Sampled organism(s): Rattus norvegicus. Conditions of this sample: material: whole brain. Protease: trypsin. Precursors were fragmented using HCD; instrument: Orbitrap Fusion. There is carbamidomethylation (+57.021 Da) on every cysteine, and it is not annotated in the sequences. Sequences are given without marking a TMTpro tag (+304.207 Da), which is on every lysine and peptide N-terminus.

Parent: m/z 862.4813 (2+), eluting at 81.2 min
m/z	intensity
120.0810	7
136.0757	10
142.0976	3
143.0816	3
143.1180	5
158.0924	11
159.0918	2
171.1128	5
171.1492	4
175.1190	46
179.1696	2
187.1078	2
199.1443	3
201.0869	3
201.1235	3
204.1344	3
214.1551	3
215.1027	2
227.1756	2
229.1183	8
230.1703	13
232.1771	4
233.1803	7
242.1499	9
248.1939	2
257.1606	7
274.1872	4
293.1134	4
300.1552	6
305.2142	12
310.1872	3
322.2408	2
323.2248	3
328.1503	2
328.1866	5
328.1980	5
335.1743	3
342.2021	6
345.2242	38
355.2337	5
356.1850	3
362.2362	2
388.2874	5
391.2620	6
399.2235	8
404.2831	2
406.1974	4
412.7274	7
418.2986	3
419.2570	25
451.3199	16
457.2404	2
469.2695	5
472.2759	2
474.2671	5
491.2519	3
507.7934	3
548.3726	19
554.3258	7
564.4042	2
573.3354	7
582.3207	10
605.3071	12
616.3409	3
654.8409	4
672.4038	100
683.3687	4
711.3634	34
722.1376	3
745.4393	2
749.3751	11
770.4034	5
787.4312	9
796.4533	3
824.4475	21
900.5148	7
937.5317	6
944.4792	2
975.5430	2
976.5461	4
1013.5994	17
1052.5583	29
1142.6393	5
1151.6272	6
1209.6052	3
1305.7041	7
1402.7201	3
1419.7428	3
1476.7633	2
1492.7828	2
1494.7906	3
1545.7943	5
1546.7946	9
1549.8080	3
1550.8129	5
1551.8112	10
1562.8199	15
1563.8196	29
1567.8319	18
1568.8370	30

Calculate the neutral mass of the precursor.
M = (m/z − 1.00728) × 2 = 1722.948 Da.

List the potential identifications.
* NYELLDVVEAVR (confident)

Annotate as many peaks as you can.
175.12: y1
274.19: y2
345.22: y3
474.27: y4
573.34: y5
672.40: y6
787.43: y7
900.51: y8
1013.60: y9
1142.64: y10
1305.70: y11
419.26: b1
582.32: b2
711.36: b3
824.45: b4
937.53: b5
1052.56: b6
1151.63: b7
158.09: y1-NH3
257.16: y2-NH3
328.20: y3-NH3
457.24: y4-NH3
770.40: y7-NH3
391.26: a1
554.33: a2
683.37: a3
796.45: a4
143.12: internal-AV-CO
171.11: internal-AV
171.15: internal-VV-CO
187.11: internal-DV-CO
199.14: internal-VV
201.09: internal-EA
201.12: internal-LD-CO
215.10: internal-DV
227.18: internal-LL
229.12: internal-LD
293.11: internal-YE
300.16: internal-VEA
328.19: internal-LDV
342.20: internal-LLD
399.22: internal-VVEA
406.20: internal-YEL
136.08: Y immonium
305.21: whole tag

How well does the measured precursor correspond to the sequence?
A theoretical m/z of 862.4811 puts the error at +0.2 ppm.

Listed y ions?
y1, y2, y3, y4, y5, y6, y7, y8, y9, y10 and y11.

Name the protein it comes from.
RBR-type E3 ubiquitin transferase (Rnf31, E9PU29), residues 662 to 673.